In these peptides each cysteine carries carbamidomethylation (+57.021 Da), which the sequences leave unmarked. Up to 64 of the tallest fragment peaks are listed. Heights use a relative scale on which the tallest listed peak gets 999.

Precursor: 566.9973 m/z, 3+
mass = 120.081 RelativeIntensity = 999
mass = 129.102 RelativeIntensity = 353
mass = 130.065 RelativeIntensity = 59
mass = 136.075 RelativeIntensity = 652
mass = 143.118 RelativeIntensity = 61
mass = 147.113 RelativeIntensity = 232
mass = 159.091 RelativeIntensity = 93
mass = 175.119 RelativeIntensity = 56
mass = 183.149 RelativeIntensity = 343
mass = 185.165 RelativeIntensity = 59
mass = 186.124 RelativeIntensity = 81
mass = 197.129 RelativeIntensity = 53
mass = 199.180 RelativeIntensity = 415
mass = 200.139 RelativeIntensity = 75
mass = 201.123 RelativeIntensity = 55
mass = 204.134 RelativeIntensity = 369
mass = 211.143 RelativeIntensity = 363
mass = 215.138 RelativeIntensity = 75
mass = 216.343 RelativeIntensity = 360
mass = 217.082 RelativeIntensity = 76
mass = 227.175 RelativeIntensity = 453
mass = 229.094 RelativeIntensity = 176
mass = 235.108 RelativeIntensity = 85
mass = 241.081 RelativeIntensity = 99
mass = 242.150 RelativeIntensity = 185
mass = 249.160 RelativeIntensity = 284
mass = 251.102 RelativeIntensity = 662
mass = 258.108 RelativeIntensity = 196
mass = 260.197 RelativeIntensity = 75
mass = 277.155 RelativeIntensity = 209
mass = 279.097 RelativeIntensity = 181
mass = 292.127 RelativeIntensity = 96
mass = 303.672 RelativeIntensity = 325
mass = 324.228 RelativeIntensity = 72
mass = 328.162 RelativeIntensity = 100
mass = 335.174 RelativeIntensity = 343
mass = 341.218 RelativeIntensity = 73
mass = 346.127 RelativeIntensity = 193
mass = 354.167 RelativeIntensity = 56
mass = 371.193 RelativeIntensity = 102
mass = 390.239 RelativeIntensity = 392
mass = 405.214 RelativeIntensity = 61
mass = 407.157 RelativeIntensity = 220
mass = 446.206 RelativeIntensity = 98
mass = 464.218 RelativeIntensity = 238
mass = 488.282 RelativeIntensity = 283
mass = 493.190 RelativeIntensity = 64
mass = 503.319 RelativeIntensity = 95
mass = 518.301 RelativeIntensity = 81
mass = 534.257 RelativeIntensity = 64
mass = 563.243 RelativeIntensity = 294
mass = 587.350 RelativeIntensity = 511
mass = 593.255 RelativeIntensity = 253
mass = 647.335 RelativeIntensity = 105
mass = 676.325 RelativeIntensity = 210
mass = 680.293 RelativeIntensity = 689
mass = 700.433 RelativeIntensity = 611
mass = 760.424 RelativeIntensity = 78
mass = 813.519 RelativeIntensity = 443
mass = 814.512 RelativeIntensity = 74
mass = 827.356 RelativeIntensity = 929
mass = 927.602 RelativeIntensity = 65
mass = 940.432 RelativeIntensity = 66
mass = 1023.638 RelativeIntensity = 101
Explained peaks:
129.102: y1-H2O
136.075: immonium Y
147.113: y1
251.102: a2
260.197: y2
279.097: b2
324.228: internal-IPL
328.162: internal-VNN
407.157: b3
488.282: y4
563.243: b5
587.350: y5
676.325: b6
700.433: y6
813.519: y7
Sequence: DYQVGIPLILVNNIK
Estimated confidence: high
Also possible: none found
Chemical formula: C79H131N19O22 | Mass error: -0.9 ppm | Share of listed intensity explained: 33% | Bond coverage: 10 of 14 | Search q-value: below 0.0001 | Taxon: Streptococcus mutans | Residues the ladder does not order: D1-Y2, V4-G5, P7-L8
Probable co-eluting peptide: ILYLQEIFSEEMGK, charge 3, m/z 567.29; its peaks: y2 204.134, b2 227.175, y3 335.174, b3 390.239, y4 464.218, b4 503.319, y5 593.255, y6 680.293, b6 760.424, y7 827.356

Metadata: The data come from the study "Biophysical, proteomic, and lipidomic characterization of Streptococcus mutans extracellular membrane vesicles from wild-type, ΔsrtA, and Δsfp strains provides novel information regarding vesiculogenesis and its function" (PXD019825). The analysed material came from Streptococcus mutans serotype C. The proteins had been digested by trypsin. What were the spectra measured on? Q Exactive HF.